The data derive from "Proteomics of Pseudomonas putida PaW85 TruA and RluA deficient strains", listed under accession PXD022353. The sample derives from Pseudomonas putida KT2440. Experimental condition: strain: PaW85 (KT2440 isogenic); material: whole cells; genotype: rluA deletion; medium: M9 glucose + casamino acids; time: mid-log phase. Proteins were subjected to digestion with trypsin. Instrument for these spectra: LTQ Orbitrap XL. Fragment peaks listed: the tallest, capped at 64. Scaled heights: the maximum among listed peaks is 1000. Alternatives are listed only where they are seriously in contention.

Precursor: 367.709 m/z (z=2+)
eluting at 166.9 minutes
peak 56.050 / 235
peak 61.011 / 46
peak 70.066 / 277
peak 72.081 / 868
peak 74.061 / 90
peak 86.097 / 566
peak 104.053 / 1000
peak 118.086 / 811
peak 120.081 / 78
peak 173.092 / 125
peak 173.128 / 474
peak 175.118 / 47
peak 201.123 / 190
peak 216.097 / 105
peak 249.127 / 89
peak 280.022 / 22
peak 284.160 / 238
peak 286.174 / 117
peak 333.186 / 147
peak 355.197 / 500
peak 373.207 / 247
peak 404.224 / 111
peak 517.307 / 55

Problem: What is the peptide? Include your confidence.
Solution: SITALMV
Estimated confidence: highly likely, 95%

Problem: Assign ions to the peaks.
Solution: 118.086 = y1 +V | 249.127 = y2 +M | 201.123 = b2 +SI | 373.207 = b4 +TA | 284.160 = b3-18 | 355.197 = b4-18 | 173.128 = a2 | 173.092 = int TA | 286.174 = int ITA | 72.081 = imm. V | 74.061 = imm. T | 86.097 = imm. L/I | 104.053 = imm. M

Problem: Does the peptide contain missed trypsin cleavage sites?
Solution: There are none.

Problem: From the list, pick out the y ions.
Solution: y1 and y2.

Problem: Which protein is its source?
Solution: Uncharacterized protein (PP_5643, A0A140FWJ5), residues 324 to 330.

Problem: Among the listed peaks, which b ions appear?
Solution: b2 and b4.